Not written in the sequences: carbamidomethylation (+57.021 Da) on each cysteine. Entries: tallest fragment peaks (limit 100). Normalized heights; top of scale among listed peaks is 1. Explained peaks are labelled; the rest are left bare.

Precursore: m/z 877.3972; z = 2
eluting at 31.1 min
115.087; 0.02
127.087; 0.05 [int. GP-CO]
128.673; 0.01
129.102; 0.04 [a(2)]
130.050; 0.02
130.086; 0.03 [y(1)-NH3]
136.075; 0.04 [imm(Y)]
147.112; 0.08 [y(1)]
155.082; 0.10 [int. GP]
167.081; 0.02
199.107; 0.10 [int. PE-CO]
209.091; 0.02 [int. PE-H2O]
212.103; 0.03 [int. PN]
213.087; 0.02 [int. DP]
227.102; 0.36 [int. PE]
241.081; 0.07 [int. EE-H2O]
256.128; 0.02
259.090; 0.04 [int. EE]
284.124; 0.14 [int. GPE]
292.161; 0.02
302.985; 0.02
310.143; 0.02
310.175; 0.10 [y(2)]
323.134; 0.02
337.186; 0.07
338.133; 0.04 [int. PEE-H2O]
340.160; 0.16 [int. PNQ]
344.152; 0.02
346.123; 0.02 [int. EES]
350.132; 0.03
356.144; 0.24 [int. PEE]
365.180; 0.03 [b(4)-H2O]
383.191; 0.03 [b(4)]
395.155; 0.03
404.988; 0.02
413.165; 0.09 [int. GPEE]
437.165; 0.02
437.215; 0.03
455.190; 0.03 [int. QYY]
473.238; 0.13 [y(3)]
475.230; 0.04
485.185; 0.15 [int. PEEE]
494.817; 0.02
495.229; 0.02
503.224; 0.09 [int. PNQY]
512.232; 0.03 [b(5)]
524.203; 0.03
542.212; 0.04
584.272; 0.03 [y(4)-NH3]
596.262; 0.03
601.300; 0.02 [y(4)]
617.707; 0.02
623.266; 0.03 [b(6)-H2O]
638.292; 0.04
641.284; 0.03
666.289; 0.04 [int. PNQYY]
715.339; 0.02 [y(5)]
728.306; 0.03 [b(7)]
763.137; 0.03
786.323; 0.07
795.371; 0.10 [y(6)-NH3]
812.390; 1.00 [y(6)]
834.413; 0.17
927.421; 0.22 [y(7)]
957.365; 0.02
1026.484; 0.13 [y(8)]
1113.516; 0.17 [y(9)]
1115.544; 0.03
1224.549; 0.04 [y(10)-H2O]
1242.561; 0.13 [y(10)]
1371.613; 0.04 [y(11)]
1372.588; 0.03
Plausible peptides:
  VGPEEESVDPNQYYK	0.99
Chemical formula: C77H112N18O29 | Matched intensity: 81% | Bonds covered: 11 of 14 | Neutral mass: 1752.780 Da

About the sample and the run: This sample is of Homo sapiens origin. Dissociation method: HCD.